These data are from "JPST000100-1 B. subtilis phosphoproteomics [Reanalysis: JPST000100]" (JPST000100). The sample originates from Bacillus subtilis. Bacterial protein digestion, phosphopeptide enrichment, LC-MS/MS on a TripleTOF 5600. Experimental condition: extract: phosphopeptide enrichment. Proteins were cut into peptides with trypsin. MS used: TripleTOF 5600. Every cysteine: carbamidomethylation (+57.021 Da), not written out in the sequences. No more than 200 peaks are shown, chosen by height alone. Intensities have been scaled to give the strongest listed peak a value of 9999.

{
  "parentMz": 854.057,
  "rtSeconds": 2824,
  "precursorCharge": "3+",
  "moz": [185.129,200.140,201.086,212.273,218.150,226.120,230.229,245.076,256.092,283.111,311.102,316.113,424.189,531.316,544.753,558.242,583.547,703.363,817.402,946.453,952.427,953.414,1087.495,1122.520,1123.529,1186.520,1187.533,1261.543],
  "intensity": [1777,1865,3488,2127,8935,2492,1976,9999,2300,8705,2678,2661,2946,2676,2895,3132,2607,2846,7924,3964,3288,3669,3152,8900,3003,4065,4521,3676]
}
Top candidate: M(ox)YLERENYAIDEAENGDEAIAK
P(correct): 0.99
Modified residues: oxidation on M1 | Explained intensity: 81% | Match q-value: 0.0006 | Precursor neutral mass: 2559.149 Da | Order taken from the database: M1-Y2, E4-N7, D11-A13, G16-D17, E18-I20, A21-K22
Identified fragments: 185.129 is int(AI) | 200.140 is y2-H2O | 201.086 is int(EA) | 218.150 is y2 | 245.076 is int(DE) | 283.111 is a2 | 311.102 is b2 | 316.113 is int(DEA) | 424.189 is b3 | 531.316 is y5 | 558.242 is b8^2 | 703.363 is y7 | 817.402 is y8 | 946.453 is y9 | 952.427 is b7 | 1122.520 is b9-CH4SO | 1123.529 is b9-CH4SO 13C | 1186.520 is b9 | 1187.533 is b9 13C | 1261.543 is y12